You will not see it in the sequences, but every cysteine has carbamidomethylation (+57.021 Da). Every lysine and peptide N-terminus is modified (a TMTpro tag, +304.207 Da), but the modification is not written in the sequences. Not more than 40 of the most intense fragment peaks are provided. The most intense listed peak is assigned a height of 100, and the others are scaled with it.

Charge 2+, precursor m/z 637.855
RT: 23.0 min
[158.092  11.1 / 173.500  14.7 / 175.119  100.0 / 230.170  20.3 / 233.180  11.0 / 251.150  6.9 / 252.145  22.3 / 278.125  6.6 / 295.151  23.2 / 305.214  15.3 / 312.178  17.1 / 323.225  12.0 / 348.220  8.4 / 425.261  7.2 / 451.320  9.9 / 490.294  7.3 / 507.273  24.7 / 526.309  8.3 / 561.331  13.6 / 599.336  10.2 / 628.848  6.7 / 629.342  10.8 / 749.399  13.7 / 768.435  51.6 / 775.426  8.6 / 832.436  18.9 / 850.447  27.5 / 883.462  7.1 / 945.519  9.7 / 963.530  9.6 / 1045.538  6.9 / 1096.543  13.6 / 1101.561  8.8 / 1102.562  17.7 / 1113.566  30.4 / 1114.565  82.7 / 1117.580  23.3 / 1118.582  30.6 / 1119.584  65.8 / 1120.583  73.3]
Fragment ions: y1 = 175.119 | y2 = 312.178 | y3 = 425.261 | y4 = 526.309 | y6 = 768.435 | y7 = 883.462 | b2 = 507.273 | b4 = 749.399 | b5 = 850.447 | b6 = 963.530 | y1-NH3 = 158.092 | y2-NH3 = 295.151 | b5-H2O = 832.436 | b6-H2O = 945.519 | p-H2O²⁺ = 628.848 | p-NH3²⁺ = 629.342 | int. IH = 251.150 | tag ion = 305.214
Candidate: SDELTIHR 99%
PTMs: only the fixed ones
Chemical formula: C48[13C]7H92N14[15N]2O18
Calculated mass: 1273.6951 Da
Share of listed intensity explained: 43%
Backbone bonds with an ion: 6 of 7
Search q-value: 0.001
Source protein: Jouberin (Ahi1, Q6DTM3)
Measured neutral mass: 1273.695 Da

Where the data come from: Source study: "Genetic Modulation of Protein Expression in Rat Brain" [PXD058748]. The sample was taken from Rattus norvegicus. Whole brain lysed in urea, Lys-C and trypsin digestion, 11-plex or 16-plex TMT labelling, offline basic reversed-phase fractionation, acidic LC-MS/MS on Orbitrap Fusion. Sample conditions: material: whole brain. Proteins were subjected to digestion with trypsin. Data were collected with HCD fragmentation on Orbitrap Fusion.